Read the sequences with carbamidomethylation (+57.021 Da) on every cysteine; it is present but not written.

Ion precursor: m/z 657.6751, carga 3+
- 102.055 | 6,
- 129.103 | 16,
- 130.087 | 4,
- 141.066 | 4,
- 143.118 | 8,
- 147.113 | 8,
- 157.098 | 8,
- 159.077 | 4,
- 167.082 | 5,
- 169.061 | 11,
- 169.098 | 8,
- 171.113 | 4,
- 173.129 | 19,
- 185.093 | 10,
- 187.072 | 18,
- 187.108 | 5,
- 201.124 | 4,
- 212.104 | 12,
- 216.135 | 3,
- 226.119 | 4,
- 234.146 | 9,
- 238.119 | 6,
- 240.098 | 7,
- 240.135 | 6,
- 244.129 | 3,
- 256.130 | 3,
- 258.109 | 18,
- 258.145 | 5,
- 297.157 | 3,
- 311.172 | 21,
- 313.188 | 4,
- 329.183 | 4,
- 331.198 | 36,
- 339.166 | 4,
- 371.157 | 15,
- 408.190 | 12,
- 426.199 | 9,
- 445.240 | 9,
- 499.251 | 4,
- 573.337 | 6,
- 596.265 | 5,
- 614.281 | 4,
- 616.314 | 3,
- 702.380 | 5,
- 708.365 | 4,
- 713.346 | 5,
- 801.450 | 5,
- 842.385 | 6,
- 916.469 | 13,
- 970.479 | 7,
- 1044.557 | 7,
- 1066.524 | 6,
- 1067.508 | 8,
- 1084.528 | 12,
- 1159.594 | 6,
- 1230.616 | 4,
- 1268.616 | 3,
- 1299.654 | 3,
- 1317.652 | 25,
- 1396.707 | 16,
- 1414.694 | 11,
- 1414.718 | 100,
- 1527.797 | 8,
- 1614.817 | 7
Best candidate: EGAVSLPSADKDVEKNPSK (confidence 99%)
Mods: none | Elemental formula: C83H139N23O32 | Calculated monoisotopic mass: 1969.9956 Da | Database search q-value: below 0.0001 | Residues whose order the peaks leave open: E1-G2
Fragment assignments: a1 (102.06) | y1-H2O (129.10) | y1-NH3 (130.09) | AV-CO internal (143.12) | y1 (147.11) | y3-H2O^2 (157.10) | a2 (159.08) | PS-H2O internal (167.08) | b2-H2O (169.06) | VS-H2O internal (169.10) | AV internal (171.11) | SL-CO internal (173.13) | PS internal (185.09) | b2 (187.07) | VS internal (187.11) | SL internal (201.12) | NP internal (212.10) | y2-H2O (216.14) | y2 (234.15) | PSA-H2O internal (238.12) | b3-H2O (240.10) | EK-H2O internal (240.14) | DK internal (244.13) | PSA internal (256.13) | b3 (258.11) | EK internal (258.15) | y3-H2O (313.19) | y3 (331.20) | b4-H2O (339.17) | PSAD internal (371.16) | b5-H2O (426.20) | y4 (445.24) | PSADK internal (499.25) | y5 (573.34) | PSADKD internal (614.28) | y6 (702.38) | y7 (801.45) | y8 (916.47) | y9 (1044.56) | y10 (1159.59) | y11 (1230.62) | y12-H2O (1299.65) | y12 (1317.65) | y13-H2O (1396.71) | y13 (1414.72) | y14 (1527.80) | y15 (1614.82)

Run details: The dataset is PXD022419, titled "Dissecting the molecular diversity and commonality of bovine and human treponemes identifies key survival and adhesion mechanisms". Conditions of this sample: material: cell pellet. The digestion used trypsin. The mass spectrometer used for acquisition was Q Exactive.